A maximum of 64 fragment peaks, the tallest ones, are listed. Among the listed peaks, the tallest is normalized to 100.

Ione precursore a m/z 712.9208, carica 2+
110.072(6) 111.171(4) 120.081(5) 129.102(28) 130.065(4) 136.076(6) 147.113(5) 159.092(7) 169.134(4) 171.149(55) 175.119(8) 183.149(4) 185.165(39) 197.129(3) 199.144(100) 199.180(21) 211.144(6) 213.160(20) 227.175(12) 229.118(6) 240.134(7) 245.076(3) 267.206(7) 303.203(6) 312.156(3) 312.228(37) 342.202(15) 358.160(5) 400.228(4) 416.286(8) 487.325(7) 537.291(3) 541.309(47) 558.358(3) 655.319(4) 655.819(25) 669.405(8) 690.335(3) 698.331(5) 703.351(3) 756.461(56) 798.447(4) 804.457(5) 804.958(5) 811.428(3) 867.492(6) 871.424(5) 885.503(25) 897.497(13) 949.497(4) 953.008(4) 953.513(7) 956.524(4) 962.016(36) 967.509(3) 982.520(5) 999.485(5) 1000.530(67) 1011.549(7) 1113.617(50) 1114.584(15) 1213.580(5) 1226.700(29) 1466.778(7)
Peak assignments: 129.102 (y1-H2O), 147.113 (y1), 171.149 (a2), 185.165 (internal VI-CO), 199.144 (b2), 199.180 (internal IL-CO), 213.160 (internal VI), 227.175 (internal IL), 229.118 (internal LD), 245.076 (internal DE), 303.203 (y3), 312.228 (b3), 342.202 (internal ILD), 358.160 (internal LDE), 416.286 (y4), 487.325 (y5), 558.358 (y6), 756.461 (y8), 885.503 (y9), 982.520 (y10-H2O), 1000.530 (y10), 1113.617 (y11), 1226.700 (y12)
Best hit: VVILDEPTAALGVK (very high, 99%)
Mods: none | Molecular formula: C65H113N15O20 | Calculated monoisotopic mass: 1423.8286 Da | Error: -1.1 ppm | Bonds covered: 10 of 13 | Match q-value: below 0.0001 | Source protein: Ribose ABC transporter ATP-binding protein / fructose ABC transporter ATP-binding protein / mannose ABC transporter ATP-binding protein (Pden_0503, A1AZC1) | Residues the ladder does not order: P7-T8, G12-V13

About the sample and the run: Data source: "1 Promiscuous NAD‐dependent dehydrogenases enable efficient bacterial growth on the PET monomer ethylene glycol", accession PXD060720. This one is from Paracoccus denitrificans SD1. Experimental condition: material: cells. The sample was digested using trypsin. The measurements used Orbitrap Exploris 480 as the mass spectrometer and HCD for fragmentation.